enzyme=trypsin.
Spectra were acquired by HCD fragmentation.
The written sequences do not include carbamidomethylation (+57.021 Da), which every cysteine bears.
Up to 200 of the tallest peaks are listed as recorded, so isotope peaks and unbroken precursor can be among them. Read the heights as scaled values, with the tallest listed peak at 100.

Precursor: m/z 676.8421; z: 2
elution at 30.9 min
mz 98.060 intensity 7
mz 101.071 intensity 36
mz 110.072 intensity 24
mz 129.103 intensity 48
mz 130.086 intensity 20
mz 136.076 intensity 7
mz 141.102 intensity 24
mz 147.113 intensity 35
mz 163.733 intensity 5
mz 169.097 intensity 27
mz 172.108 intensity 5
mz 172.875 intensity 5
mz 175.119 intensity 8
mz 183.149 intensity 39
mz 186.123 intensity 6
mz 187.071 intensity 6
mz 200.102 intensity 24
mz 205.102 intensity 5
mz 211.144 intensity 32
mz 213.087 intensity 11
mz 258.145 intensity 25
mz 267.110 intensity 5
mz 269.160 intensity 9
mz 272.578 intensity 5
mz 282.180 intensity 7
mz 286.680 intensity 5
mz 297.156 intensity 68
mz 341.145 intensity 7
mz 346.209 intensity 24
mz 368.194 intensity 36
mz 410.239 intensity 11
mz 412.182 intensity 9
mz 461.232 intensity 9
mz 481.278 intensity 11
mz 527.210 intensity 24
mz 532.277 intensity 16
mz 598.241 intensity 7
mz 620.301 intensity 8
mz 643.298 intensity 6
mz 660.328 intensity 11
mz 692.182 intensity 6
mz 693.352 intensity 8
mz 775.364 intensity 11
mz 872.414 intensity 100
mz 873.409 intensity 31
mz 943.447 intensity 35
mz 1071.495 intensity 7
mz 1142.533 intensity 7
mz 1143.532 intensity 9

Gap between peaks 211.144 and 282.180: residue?
The spacing comes out at 71.036. That corresponds to alanine (A), residue mass 71.037.

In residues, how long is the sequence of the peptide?
Number of residues: 13.

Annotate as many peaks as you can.
147.11 -> y1+ +K; 346.21 -> y3+ +AQ; 461.23 -> y4+ +D; 532.28 -> y5+ +A; 660.33 -> y6+ +Q; 775.36 -> y7+ +D; 872.41 -> y8+ +P; 943.45 -> y9+ +A; 1071.50 -> y10+ +Q; 1142.53 -> y11+ +A; 620.30 -> y12++ +P; 211.14 -> b2+ +LP; 282.18 -> b3+ +A; 410.24 -> b4+ +Q; 481.28 -> b5+ +A; 693.35 -> b7+ +PD; 129.10 -> y1-H2O+; 130.09 -> y1-NH3+; 258.15 -> y2-NH3+; 643.30 -> y6-NH3+; 183.15 -> a2+; 141.10 -> internal PA-CO; 169.10 -> internal PA; 172.11 -> internal AQ-CO; 187.07 -> internal AD; 200.10 -> internal AQ; 213.09 -> internal PD; 297.16 -> internal PAQ; 341.15 -> internal PDQ; 368.19 -> internal PAQA; 412.18 -> internal QAPD; 527.21 -> internal PDQAD; 101.07 -> Q immonium; 1143.53 -> y11+ 13C

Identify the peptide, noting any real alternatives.
LPAQAPDQADAQK
Confidence: 99%

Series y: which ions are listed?
y1, y3, y4, y5, y6, y7, y8, y9, y10, y11 and y12.